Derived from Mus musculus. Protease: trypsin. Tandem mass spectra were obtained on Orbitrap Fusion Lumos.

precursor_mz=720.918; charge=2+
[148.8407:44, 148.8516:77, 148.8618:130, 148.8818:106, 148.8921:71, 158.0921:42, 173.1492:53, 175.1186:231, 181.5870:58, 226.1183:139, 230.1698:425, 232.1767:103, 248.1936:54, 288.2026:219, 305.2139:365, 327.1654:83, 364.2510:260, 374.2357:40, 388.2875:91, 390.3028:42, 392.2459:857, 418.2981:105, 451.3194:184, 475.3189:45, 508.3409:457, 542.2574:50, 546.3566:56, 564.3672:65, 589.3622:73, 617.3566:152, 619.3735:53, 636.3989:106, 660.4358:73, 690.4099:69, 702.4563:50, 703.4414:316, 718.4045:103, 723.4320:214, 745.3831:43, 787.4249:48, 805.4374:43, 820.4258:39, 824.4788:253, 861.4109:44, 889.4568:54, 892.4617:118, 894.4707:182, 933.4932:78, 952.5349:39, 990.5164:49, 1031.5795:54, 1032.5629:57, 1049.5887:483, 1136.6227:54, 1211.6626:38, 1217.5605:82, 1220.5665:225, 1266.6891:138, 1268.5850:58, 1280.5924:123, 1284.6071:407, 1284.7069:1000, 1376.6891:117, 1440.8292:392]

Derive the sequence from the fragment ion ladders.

Precursor record: m/z 720.918 | charge 2+ | neutral mass 1439.821 Da.

The y ions, taken from the C-terminus, build up from water plus a proton (19.018):
y1 451.3194: +432.3016 = K(+304.21)
y2 508.3409: +57.0215 = G
y3 636.3989: +128.0580 = Q
y4 723.4320: +87.0331 = S
y5 824.4788: +101.0468 = T
y6 952.5349: +128.0561 = Q
y7 1049.5887: +97.0538 = P
From the last y ion to the whole peptide (MH+): 391.24 = S with the terminal +304.21

b series, read from the N-terminus, starting from a proton (1.007):
b1 392.2459: +391.2386 = S with the terminal +304.21
b3 617.3566: +225.1107 = perhaps P + Q (order unknown)
b4 718.4045: +101.0479 = T
b5 805.4374: +87.0329 = S
b6 933.4932: +128.0558 = Q
b7 990.5164: +57.0232 = G
Difference between MH+ less water and the last b ion: 432.30 = K(+304.21)

[TMTpro]-SPQTSQGK[TMTpro] matches; calculated mass 1439.823 Da.

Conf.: 0.99
Annotation: y1 451.3194; y2 508.3409; y3 636.3989; y4 723.4320; y5 824.4788; y6 952.5349; y7 1049.5887; b1 392.2459; b3 617.3566; b4 718.4045; b5 805.4374; b6 933.4932; b7 990.5164; y3-NH3 619.3735; y7-H2O 1031.5795; y7-NH3 1032.5629; b5-H2O 787.4249; a1 364.2510; a3 589.3622; a4 690.4099; prec 1440.8292; int PQT 327.1654; int PQTSQ 542.2574; intact tag 305.2139